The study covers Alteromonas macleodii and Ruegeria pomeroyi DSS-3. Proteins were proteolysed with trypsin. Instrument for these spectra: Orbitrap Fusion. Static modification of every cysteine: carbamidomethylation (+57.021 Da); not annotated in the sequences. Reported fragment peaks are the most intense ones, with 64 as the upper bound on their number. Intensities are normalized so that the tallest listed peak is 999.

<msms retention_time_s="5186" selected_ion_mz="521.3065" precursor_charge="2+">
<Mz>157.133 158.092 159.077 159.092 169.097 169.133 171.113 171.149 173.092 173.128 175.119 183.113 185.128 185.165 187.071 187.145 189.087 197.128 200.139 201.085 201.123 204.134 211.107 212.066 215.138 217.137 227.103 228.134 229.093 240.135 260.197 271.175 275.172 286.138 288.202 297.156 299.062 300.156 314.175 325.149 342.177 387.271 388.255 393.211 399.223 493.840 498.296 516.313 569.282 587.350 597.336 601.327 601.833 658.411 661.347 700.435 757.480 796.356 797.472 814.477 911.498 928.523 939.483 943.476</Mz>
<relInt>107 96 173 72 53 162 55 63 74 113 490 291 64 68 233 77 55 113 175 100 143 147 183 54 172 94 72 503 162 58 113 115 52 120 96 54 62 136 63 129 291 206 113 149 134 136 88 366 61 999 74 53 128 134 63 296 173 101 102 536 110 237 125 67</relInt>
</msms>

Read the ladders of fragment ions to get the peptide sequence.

Precursor neutral mass is 1040.598 Da (m/z 521.3065, charge state 2+).

Here is the y series, read from the C-terminus and starting from water plus a proton (19.018):
y1 175.119: +156.101 = R
y2 288.202: +113.083 = L/I
y3 387.271: +99.069 = V
y4 516.313: +129.042 = E
y5 587.350: +71.037 = A
y6 700.435: +113.085 = L/I
y7 814.477: +114.042 = N
y8 928.523: +114.046 = N
The whole peptide (MH+) lies 113.08 above the last y ion, matching L/I

b ions in order from the N-terminus, measured from a proton (1.007):
b2 228.134: +227.127 = a gap that could be A + R, or L/I + N, or Q + V
b3 342.177: +114.043 = N

The spectrum is assigned to LNNLAEVLR, calculated mass 1040.598 Da. Note that the steps do not separate L from I.

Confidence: confident
Peak identities: 175.119 y1 +R | 288.202 y2 +L | 387.271 y3 +V | 516.313 y4 +E | 587.350 y5 +A | 700.435 y6 +L | 814.477 y7 +N | 928.523 y8 +N | 228.134 b2 +LN | 342.177 b3 +N | 158.092 y1-NH3 | 271.175 y2-NH3 | 911.498 y8-NH3 | 211.107 b2-NH3 | 325.149 b3-NH3 | 200.139 a2 | 157.133 internal-LA-CO | 173.092 internal-AE-CO | 185.128 internal-LA | 201.085 internal-AE | 229.093 internal-NN | 300.156 internal-AEV